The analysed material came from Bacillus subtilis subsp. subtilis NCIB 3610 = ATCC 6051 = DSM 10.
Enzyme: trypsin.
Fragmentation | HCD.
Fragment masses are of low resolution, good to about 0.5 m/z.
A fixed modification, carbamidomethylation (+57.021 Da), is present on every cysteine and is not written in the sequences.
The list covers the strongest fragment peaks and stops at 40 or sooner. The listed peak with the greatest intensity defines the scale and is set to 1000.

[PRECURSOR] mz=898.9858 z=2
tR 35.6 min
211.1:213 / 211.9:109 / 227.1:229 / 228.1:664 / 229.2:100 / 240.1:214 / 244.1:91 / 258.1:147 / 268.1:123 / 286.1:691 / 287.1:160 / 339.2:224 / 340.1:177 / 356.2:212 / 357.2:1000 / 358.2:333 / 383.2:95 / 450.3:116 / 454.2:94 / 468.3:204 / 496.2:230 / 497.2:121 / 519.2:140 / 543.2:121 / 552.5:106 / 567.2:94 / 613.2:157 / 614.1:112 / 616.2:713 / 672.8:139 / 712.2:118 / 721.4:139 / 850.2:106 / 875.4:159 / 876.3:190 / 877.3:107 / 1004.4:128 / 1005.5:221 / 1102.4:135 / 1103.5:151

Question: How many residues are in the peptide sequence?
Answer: Its length is 14 residues.

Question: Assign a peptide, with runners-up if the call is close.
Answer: VKEPLPEEYVYFRK (confidence 0.99)

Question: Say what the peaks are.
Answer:
- 357.2: b3
- 616.2: y9^2
- 286.1: y2-17
- 228.1: b2
- 358.2: b3+i
- 339.2: b3-18
- 211.1: b2-17
- 875.4: y6
- 613.2: y4
- 1004.4: y7
- 543.2: b9^2
- 712.2: y5
- 450.3: y3
- 567.2: b5 or y8^2
- 454.2: b4

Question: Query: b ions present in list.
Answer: b2, b3, b4 and b9.